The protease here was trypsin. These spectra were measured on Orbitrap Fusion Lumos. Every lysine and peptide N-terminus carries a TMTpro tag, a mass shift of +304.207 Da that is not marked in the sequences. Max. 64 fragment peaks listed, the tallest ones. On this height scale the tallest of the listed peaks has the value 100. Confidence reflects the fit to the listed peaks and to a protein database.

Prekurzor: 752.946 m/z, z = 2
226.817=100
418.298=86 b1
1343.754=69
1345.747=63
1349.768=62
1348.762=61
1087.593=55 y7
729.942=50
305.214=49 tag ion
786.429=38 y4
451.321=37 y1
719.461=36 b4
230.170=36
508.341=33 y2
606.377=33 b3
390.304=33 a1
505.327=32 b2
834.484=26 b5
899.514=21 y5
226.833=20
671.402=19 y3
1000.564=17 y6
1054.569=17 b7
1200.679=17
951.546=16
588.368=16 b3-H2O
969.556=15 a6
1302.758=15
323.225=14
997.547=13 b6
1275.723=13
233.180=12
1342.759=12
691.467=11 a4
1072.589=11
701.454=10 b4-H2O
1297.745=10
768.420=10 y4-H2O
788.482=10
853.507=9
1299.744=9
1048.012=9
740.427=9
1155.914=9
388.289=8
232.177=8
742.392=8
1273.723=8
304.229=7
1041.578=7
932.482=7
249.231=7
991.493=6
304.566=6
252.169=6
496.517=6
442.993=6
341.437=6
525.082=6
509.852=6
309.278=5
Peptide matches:
- LSTIS[Formyl]YGK, 90%
Mods: formylation on S5
Share of listed intensity explained: 45%
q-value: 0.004
Source protein: Peptidoglycan-associated lipoprotein (pal, Q6MQ51)
Position in protein: 136-143
Taxon: Bdellovibrio bacteriovorus